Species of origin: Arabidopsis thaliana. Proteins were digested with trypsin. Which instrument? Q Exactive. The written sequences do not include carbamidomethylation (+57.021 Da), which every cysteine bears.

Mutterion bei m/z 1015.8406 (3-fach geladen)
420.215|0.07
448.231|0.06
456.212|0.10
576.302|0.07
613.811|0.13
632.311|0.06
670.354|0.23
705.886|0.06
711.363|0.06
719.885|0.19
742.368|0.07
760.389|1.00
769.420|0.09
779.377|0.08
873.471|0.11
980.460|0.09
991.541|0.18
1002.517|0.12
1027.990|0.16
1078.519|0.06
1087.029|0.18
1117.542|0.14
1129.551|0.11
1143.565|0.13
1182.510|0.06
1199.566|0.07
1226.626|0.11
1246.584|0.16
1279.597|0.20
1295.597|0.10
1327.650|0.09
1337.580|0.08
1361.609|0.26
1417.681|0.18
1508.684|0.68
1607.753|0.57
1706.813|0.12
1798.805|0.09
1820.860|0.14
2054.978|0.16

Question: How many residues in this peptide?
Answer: Number of residues: 28.

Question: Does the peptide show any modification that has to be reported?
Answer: No, none.

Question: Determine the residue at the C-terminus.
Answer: K, that is, lysine.

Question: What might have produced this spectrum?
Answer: IVFKNNAGFPHNVVFDEDEIPSGVDASK (very strong, 99%)

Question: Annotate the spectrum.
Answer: 420.22 y4 | 576.30 y6 | 760.39 y8 | 873.47 y9 | 1002.52 y10 | 1117.54 y11 | 1246.58 y12 | 1361.61 y13 | 1508.68 y14 | 1607.75 y15 | 1706.81 y16 | 1820.86 y17 | 2054.98 y19 | 1027.99 y19^2 | 1279.60 y24^2 | 991.54 b9 | 670.35 b12^2 | 719.89 b13^2 | 769.42 b14^2 | 1087.03 b19^2 | 1143.57 b20^2 | 742.37 y8-H2O | 1078.52 b19-NH3^2 | 448.23 int. PHNV | 456.21 int. PSGVD

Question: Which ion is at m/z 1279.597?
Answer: Peak at m/z 1279.597, assigned y24^2: the last 24 residues (NNAGFPHNVVFDEDEIPSGVDASK), charge 2+.